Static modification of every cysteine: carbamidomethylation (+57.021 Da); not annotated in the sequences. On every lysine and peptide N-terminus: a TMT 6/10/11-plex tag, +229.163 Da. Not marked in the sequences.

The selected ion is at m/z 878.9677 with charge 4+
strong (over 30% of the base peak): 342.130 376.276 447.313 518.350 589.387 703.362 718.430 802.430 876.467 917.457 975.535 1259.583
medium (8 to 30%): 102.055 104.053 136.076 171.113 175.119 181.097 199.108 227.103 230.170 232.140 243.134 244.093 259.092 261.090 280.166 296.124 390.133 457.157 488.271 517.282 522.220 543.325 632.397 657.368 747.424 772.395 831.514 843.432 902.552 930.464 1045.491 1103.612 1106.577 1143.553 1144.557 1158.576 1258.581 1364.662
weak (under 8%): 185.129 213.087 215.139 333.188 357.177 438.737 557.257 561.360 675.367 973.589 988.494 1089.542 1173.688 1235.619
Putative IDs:
1) GTEWVDPEDPTVIAETELLGAAASIEAAAK, probability 90%
Modified residues: only the fixed ones
Molecular formula: C150[13C]8H252N34[15N]2O53
Precursor error: +2.2 ppm
Share of listed intensity explained: 59%
Measured neutral mass: 3511.842 Da
Order taken from the database: G1-E3, P7-E8, P10-S24
Labelled peaks: E immonium at 102.06, internal LG at 171.11, internal PT-H2O at 181.10, internal IA at 185.13, internal PT at 199.11, internal DP at 213.09, internal EL-CO at 215.14, internal PE at 227.10, cleaved tag at 230.17, internal EL at 243.13, internal DPE at 342.13, y1 at 376.28, y2 at 447.31, internal DPED at 457.16, b3 at 517.28, y3 at 518.35, y4 at 589.39, a4 at 675.37, b4 at 703.36, y5 at 718.43, b5 at 802.43, y6 at 831.51, b6 at 917.46, b8 at 1143.55, b8 M+1 at 1144.56, b9 at 1258.58, b9 M+1 at 1259.58

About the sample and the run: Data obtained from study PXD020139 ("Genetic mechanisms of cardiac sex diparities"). In terms of species, the sample is from Mus musculus. Hearts lysed with or without subcellular fractionation, reduced (TCEP), alkylated (CAM), methanol/chloroform precipitated, trypsin digested, TMT 10-plex labelled (adult) or label-free (e9.5), StageTip or high-pH reversed-phase fractionated into 10 fractions, LC-MS/MS on Q Exactive HF. Sample conditions: material: heart; mixed conditions: sexes and strains or genotypes in one TMT set; fraction: 3. Cleaved with trypsin. Note that the data were acquired on Q Exactive HF with HCD fragmentation.